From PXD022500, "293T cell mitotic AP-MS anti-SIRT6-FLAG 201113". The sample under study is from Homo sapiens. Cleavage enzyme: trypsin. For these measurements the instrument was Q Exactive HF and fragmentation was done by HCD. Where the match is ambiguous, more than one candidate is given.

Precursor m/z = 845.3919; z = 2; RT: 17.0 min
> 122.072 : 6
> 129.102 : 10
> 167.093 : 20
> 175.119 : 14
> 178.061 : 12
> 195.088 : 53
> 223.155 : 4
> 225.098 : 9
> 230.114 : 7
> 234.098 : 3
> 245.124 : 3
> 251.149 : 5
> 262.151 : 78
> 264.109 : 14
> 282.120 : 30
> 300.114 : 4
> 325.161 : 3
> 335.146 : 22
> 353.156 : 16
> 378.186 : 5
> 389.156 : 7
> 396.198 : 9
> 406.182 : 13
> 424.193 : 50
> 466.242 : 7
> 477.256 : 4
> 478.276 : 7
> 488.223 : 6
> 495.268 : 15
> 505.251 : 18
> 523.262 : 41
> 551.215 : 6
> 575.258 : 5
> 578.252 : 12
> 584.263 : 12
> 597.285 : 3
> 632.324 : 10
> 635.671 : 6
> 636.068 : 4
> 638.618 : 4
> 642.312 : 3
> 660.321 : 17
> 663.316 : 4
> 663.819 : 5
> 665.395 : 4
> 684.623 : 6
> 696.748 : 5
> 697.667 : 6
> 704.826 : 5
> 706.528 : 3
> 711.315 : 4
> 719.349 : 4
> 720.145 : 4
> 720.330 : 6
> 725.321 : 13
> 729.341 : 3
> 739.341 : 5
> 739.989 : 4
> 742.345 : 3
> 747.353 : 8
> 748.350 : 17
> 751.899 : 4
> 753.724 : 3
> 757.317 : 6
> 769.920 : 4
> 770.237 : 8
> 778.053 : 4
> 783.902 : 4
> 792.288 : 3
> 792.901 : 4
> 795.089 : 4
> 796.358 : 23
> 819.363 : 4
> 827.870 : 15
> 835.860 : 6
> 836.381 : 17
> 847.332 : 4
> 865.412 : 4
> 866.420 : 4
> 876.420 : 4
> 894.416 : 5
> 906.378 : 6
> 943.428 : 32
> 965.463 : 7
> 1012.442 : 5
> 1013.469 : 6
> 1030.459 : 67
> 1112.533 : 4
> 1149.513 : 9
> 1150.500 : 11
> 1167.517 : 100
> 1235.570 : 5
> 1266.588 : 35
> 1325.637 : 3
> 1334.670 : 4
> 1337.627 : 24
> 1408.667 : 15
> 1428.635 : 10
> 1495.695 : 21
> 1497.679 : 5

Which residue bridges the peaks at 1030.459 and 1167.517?
The peaks are 137.058 apart, matching histidine (H) with residue mass 137.059.

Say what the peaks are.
[(1167.52, "y10"), (262.15, "y2"), (1030.46, "y9"), (195.09, "b2"), (424.19, "b5"), (523.26, "b6"), (1266.59, "y11"), (943.43, "y8"), (282.12, "b3"), (1337.63, "y12"), (796.36, "y7"), (335.15, "b4-H2O"), (1495.70, "y14"), (167.09, "a2"), (505.25, "b6-H2O"), (748.35, "y14(2+)"), (660.32, "b7"), (836.38, "p-H2O(2+)"), (353.16, "b4"), (1408.67, "y13"), (495.27, "a6"), (175.12, "y1"), (264.11, "b3-H2O"), (406.18, "b5-H2O"), (725.32, "y6"), (578.25, "y5"), (584.26, "y10(2+)"), (1150.50, "y10-NH3"), (632.32, "a7"), (1428.64, "b14"), (225.10, "internal HS"), (396.20, "a5"), (1149.51, "y10-H2O"), (747.35, "b8"), (230.11, "internal SAA"), (965.46, "b10"), (1012.44, "y9-H2O"), (894.42, "b9"), (739.34, "y14-H2O(2+)"), (575.26, "y10-H2O(2+)"), (1112.53, "b11"), (245.12, "y2-NH3"), (729.34, "b8-H2O"), (325.16, "a4"), (642.31, "b7-H2O")]

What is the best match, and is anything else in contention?
GHSAAVHSFAFSNDSR (very strong)

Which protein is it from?
Transducin beta-like protein 2 (TBL2, Q9Y4P3), residues 277 to 292.